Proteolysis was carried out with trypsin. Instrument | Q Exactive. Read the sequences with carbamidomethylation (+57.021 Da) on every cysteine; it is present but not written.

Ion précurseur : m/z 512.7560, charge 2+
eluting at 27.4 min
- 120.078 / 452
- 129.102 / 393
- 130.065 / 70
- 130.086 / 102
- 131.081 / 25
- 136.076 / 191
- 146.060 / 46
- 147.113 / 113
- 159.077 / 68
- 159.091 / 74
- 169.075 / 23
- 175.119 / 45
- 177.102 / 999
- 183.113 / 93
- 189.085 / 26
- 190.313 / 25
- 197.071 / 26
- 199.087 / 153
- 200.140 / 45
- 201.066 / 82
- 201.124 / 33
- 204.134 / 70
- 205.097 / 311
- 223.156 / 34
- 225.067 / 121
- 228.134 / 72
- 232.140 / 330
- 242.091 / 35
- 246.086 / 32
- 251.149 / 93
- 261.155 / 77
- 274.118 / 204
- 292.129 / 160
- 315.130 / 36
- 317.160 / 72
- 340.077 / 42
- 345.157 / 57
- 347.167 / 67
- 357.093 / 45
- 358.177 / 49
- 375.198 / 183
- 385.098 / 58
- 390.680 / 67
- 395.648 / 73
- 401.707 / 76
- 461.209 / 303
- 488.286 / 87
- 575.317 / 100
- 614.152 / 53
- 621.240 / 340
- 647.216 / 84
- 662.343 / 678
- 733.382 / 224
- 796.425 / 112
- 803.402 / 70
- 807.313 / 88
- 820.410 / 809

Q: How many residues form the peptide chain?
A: A total of 10 residues.

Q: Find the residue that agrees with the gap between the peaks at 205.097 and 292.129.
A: Measured gap 87.032 versus residue mass 87.032: a match to serine (S).

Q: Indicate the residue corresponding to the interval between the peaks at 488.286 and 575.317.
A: The separation is 87.031, consistent with serine (S) at residue mass 87.032.

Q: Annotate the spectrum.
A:
* 177.102 = a2
* 820.410 = y8
* 662.343 = y6
* 129.102 = y1-H2O
* 205.097 = b2
* 733.382 = y7
* 274.118 = b3-H2O
* 375.198 = y3
* 292.129 = b3
* 147.113 = y1
* 130.086 = y1-NH3
* 575.317 = y5
* 183.113 = int. SL-H2O
* 488.286 = y4
* 261.155 = y2
* 401.707 = y8-H2O^2
* 228.134 = int. LN
* 159.077 = int. SA
* 345.157 = b4-H2O
* 200.140 = int. LN-CO
* 201.124 = int. SL
* 131.081 = int. SA-CO

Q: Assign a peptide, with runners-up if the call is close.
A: GFSASSLNNK - 99%